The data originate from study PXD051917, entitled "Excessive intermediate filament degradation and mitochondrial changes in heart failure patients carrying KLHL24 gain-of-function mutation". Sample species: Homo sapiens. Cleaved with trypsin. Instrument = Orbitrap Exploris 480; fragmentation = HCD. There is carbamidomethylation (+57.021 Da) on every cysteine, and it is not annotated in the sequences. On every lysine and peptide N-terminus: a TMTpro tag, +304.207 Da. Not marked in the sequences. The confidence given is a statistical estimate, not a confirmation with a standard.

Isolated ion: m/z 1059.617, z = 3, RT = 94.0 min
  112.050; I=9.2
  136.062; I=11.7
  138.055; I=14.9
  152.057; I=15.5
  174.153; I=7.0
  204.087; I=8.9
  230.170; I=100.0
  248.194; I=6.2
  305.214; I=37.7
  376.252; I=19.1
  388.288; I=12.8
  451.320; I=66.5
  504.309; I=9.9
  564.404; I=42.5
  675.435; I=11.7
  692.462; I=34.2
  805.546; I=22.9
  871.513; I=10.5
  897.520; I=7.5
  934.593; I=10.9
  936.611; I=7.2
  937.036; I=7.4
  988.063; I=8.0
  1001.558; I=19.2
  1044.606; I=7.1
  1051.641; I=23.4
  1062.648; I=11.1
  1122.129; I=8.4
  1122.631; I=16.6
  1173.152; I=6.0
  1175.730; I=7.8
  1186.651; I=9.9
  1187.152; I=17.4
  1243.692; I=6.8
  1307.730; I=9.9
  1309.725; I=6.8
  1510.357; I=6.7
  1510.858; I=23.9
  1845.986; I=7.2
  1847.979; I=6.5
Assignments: 451.320 y(1) +K, 564.404 y(2) +L, 692.462 y(3) +Q, 805.546 y(4) +I, 934.593 y(5) +E, 1062.648 y(6) +Q, 1175.730 y(7) +I, 376.252 b(1) +A, 504.309 b(2) +Q, 936.611 b(3) +K, 1051.641 b(4) +D, 1309.725 b(6) +EE, 871.513 b(7)^2 +K, 937.036 b(8)^2 +M, 1001.558 b(9)^2 +E, 1122.129 b(11)^2 +IQ, 1186.651 b(12)^2 +E, 675.435 y(3)-NH3, 305.214 cleaved tag, 1122.631 b(11)^2 M+1, 1187.152 b(12)^2 M+1
Candidates:
#1 AQKDEEKMEIQEIQLK: 0.99
Formula: C115[13C]28H242N26[15N]8O42S
Monoisotopic mass: 3175.8269 Da
Intensity explained: 59%
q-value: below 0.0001
Organism: Homo sapiens
Precursor neutral mass: 3175.829 Da
Order not fixed by the main ion series: none